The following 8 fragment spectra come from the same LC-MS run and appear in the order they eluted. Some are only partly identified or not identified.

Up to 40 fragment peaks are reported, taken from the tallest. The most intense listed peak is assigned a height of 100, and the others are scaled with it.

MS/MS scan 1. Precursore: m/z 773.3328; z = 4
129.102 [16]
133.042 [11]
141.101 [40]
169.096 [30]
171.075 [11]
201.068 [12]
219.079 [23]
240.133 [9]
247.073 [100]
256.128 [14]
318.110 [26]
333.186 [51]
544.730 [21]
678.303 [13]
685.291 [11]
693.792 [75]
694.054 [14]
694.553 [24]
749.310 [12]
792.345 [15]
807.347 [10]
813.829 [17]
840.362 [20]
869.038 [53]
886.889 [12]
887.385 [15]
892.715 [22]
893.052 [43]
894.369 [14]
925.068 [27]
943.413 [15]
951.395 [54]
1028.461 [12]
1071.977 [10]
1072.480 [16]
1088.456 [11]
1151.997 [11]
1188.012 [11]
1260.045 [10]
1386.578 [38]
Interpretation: MDAPASGSAC(+57.02)SGLNKQEPGGSHGSETEDTGR
Match confidence: firm
Monoisotopic mass: 3089.3051 Da | Explained intensity: 84% | From protein: G patch domain-containing protein 8 (GPATCH8, Q9UKJ3) | Residues: 630-660
Ions assigned: 333.186 is y3; 678.303 is y6; 807.347 is y7; 894.369 is y8; 951.395 is y9; 1088.456 is y10; 544.730 is y10^2; 1386.578 is y14; 693.792 is y14^2; 943.413 is y18^2; 1028.461 is y20^2; 1071.977 is y21^2; 1151.997 is y22^2; 869.038 is y26^3; 892.715 is y27^3; 925.068 is y28^3; 694.054 is y28^4; 247.073 is b2; 318.110 is b3; 749.310 is y15-H2O^2; 813.829 is y16-NH3^2; 219.079 is a2; 141.101 is internal AP-CO; 169.096 is internal AP; 240.133 is internal APA; 256.128 is internal PAS; 133.042 is C(cam) immonium; 893.052 is y27^3 13C; 1072.480 is y21^2 13C

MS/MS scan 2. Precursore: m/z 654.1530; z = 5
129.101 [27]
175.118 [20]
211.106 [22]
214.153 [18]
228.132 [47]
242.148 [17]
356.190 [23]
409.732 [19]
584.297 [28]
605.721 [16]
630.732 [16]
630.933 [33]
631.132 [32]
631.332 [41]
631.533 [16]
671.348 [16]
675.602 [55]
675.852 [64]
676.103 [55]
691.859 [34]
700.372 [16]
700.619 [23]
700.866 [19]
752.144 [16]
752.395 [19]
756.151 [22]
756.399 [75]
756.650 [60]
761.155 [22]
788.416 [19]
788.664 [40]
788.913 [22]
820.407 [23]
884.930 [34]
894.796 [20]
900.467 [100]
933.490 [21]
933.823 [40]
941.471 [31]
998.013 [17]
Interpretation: VQQLVPKRDHALLEEQSKQQSNEHLRR
Match confidence: good
Monoisotopic mass: 3265.7392 Da | Explained intensity: 36% | From protein: Alpha-actinin-4 (ACTN4, O43707) | Residues: 626-652
Ions assigned: 175.118 is y1; 584.297 is y9^2; 691.859 is y11^2; 820.407 is y13^2; 884.930 is y14^2; 941.471 is y15^2; 998.013 is y16^2; 900.467 is y22^3; 933.490 is y23^3; 228.132 is b2; 356.190 is b3; 211.106 is b2-NH3; 933.823 is y23^3 13C

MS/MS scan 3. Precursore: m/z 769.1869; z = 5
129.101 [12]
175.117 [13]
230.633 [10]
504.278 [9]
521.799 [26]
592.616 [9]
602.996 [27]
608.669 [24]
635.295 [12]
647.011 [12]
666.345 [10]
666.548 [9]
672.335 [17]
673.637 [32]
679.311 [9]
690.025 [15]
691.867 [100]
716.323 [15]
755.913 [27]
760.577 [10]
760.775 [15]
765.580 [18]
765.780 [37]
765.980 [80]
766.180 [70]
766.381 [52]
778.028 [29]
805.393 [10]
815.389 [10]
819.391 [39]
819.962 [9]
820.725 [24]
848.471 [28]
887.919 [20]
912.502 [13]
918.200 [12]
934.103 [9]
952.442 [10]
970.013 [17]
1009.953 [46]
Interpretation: AGEEERRQPQEEVVHEDQGKKPQDQLVIERER
Match confidence: good
Monoisotopic mass: 3840.9103 Da | Explained intensity: 84% | From protein: LIM domain only protein 7 (LMO7, Q8WWI1) | Residues: 1317-1348
Ions assigned: 175.117 is y1; 230.633 is y3^2; 521.799 is y8^2; 691.867 is y11^2; 755.913 is y12^2; 504.278 is y12^3; 819.962 is y13^2; 848.471 is y14^2; 912.502 is y15^2; 608.669 is y15^3; 970.013 is y16^2; 647.011 is y16^3; 690.025 is y17^3; 819.391 is b14^2; 887.919 is b15^2; 952.442 is b16^2; 635.295 is b16^3; 1009.953 is b17^2; 673.637 is b17^3; 716.323 is b18^3; 778.028 is b20^3; 820.725 is b21^3; 934.103 is b24^3; 765.580 is precursor-H2O^5; 765.780 is precursor-NH3^5; 765.980 is precursor-NH3^5 13C; 766.180 is precursor-NH3^5 13C2; 766.381 is precursor-NH3^5 13C3

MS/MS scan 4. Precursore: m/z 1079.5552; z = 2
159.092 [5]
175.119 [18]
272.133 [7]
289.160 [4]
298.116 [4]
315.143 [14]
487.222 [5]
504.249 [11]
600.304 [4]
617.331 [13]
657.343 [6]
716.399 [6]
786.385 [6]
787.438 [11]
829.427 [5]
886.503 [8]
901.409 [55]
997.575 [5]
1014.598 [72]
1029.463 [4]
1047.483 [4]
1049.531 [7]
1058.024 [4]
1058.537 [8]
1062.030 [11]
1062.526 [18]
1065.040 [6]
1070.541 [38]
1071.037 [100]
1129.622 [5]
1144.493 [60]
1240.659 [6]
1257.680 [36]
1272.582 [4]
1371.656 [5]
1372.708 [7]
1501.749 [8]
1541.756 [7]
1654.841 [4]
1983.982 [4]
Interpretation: WQVSREDQDKVAVLSQNR
Match confidence: firm
Monoisotopic mass: 2157.0927 Da | Explained intensity: 90% | From protein: Acetyl-CoA acetyltransferase, cytosolic (ACAT2, Q9BWD1) | Residues: 171-188
Ions assigned: 175.119 is y1; 289.160 is y2; 504.249 is y4; 617.331 is y5; 716.399 is y6; 787.438 is y7; 886.503 is y8; 1014.598 is y9; 1129.622 is y10; 1257.680 is y11; 1372.708 is y12; 1501.749 is y13; 829.427 is y14^2; 315.143 is b2; 657.343 is b5; 786.385 is b6; 901.409 is b7; 1029.463 is b8; 1144.493 is b9; 1272.582 is b10; 1371.656 is b11; 1541.756 is b13; 1654.841 is b14; 1983.982 is b17; 272.133 is y2-NH3; 487.222 is y4-NH3; 600.304 is y5-NH3; 997.575 is y9-NH3; 1240.659 is y11-NH3; 298.116 is b2-NH3; 1070.541 is precursor-H2O^2; 1071.037 is precursor-NH3^2; 159.092 is W immonium

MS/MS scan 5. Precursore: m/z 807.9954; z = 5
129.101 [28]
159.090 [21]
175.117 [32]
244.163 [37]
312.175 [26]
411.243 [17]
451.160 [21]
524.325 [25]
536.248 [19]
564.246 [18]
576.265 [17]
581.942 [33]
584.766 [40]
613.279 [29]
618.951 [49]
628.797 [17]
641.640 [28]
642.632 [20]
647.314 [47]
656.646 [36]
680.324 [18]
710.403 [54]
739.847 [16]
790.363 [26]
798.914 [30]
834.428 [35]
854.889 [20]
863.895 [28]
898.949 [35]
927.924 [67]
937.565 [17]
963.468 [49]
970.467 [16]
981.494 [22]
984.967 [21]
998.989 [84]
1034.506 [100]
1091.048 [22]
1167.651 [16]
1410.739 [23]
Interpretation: SGEGPRREPSDAKTEEQIAAEEAWNETEKVWLVHR selected as M+1
Match confidence: good
Monoisotopic mass: 4033.9518 Da | Explained intensity: 71% | From protein: Unconventional myosin-XVIIIa (MYO18A, Q92614) | Residues: 323-357
Ions assigned: 175.117 is y1; 312.175 is y2; 411.243 is y3; 524.325 is y4; 710.403 is y5; 937.565 is y7; 1167.651 is y9; 1410.739 is y11; 798.914 is y12^2; 834.428 is y13^2; 898.949 is y14^2; 963.468 is y15^2; 998.989 is y16^2; 1034.506 is y17^2; 1091.048 is y18^2; 584.766 is b11^2; 863.895 is b16^2; 576.265 is b16^3; 927.924 is b17^2; 618.951 is b17^3; 656.646 is b18^3; 680.324 is b19^3; 790.363 is b15-H2O^2; 854.889 is b16-H2O^2; 159.090 is W immonium

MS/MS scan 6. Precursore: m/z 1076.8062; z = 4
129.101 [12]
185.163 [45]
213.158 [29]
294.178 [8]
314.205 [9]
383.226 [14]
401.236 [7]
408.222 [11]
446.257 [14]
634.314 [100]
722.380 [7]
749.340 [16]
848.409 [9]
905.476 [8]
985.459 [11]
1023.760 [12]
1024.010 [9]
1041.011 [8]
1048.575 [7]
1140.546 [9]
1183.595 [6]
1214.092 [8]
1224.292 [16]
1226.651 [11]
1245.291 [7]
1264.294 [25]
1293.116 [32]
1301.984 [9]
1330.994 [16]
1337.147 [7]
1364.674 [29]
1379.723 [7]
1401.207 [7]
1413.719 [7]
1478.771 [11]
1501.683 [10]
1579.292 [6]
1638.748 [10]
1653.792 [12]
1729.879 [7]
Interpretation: VLTSLGDAIKHLDDLKGTFAQLSELHC(+57.02)DKLHVDPENFK
Match confidence: firm
Monoisotopic mass: 4303.1947 Da | Explained intensity: 88% | From protein: Hemoglobin subunit gamma-2 (HBG2, P69892) | Residues: 68-105
Ions assigned: 294.178 is y2; 408.222 is y3; 634.314 is y5; 749.340 is y6; 848.409 is y7; 985.459 is y8; 1226.651 is y10; 1501.683 is y12; 1638.748 is y13; 1041.011 is y17^2; 1140.546 is y19^2; 1214.092 is y20^2; 1293.116 is y22^2; 1413.719 is y24^2; 1653.792 is y28^2; 1245.291 is y32^3; 1264.294 is y33^3; 1301.984 is y34^3; 1330.994 is y35^3; 1364.674 is y36^3; 1023.760 is y36^4; 213.158 is b2; 314.205 is b3; 401.236 is b4; 1478.771 is b14; 1048.575 is b20^2; 1224.292 is b33^3; 129.101 is y1-H2O; 383.226 is b4-H2O; 185.163 is a2; 1024.010 is y36^4 13C

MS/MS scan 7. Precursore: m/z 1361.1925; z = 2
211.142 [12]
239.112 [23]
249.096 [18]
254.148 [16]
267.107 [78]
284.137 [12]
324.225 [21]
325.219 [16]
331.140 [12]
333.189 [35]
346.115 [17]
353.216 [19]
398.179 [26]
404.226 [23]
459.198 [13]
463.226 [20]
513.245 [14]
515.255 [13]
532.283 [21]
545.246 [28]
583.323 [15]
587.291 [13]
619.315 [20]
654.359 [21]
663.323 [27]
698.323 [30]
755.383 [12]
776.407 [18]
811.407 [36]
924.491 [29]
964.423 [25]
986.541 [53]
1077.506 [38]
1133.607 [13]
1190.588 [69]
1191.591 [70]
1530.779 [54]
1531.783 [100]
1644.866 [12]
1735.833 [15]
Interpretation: HEPVGVC(+57.02)GQIIPWNFPLLMQAWK selected as M+1
Match confidence: fair
Other candidates: HEPVGVC(+57.02)GQIIPWN(+0.98)FPLLMQAWK - speculative
From protein: Aldehyde dehydrogenase, mitochondrial (ALDH2, P05091) | Residues: 173-195
Ions assigned (first sequence): 333.189 is y2; 404.226 is y3; 532.283 is y4; 663.323 is y5; 776.407 is y6; 986.541 is y8; 1133.607 is y9; 1530.779 is y12; 267.107 is b2; 463.226 is b4; 619.315 is b6; 964.423 is b9; 1077.506 is b10; 1190.588 is b11; 515.255 is y4-NH3; 249.096 is b2-H2O; 239.112 is a2; 211.142 is internal IP; 254.148 is internal PVG; 284.137 is internal PW; 324.225 is internal IIP; 331.140 is internal MQA; 346.115 is internal C(+57.02)GQ; 353.216 is internal PVGV; 398.179 is internal PWN; 459.198 is internal C(+57.02)GQI; 513.245 is internal PVGVC(+57.02); 545.246 is internal PWNF; 583.323 is internal PLLMQ; 654.359 is internal PLLMQA; 755.383 is internal PWNFPL; 1191.591 is b11 13C; 1531.783 is y12 13C

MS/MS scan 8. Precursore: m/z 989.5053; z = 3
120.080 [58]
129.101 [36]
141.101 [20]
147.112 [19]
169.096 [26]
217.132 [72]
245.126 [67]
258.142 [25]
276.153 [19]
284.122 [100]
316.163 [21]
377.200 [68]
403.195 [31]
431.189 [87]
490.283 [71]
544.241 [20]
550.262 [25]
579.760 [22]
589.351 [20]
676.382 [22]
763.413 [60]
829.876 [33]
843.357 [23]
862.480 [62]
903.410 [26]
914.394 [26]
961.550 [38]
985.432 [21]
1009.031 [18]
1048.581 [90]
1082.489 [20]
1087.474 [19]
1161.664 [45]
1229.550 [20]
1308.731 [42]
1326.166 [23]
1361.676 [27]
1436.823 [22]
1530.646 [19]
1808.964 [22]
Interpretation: FPADFTAEAHAAWDKFLSVVSSVLTEK
Match confidence: firm
Monoisotopic mass: 2965.4862 Da | Explained intensity: 92% | From protein: Hemoglobin subunit zeta (HBZ, P02008) | Residues: 114-140
Ions assigned: 147.112 is y1; 276.153 is y2; 377.200 is y3; 490.283 is y4; 589.351 is y5; 676.382 is y6; 763.413 is y7; 862.480 is y8; 961.550 is y9; 1048.581 is y10; 1161.664 is y11; 1308.731 is y12; 1436.823 is y13; 1808.964 is y16; 1009.031 is y18^2; 1326.166 is y24^2; 1361.676 is y25^2; 245.126 is b2; 316.163 is b3; 431.189 is b4; 1087.474 is b10; 544.241 is b10^2; 579.760 is b11^2; 1229.550 is b12; 1530.646 is b14; 829.876 is b15^2; 903.410 is b16^2; 129.101 is y1-H2O; 258.142 is y2-H2O; 217.132 is a2; 403.195 is a4; 141.101 is internal PA-CO; 169.096 is internal PA; 284.122 is internal PAD; 120.080 is F immonium

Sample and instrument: Derived from Homo sapiens. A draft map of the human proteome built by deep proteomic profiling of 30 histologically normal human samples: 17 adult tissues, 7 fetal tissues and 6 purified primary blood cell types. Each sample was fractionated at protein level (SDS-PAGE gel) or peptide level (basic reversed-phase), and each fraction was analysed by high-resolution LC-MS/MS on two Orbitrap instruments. Sample details: clinical group: histologically normal; time: fetal; material: liver; extract: basic reversed-phase peptide fractionation; method: basic reversed-phase fractionation, LTQ Orbitrap Elite; fraction: 04. Proteins were subjected to digestion with trypsin. For these spectra the fragmentation method was HCD.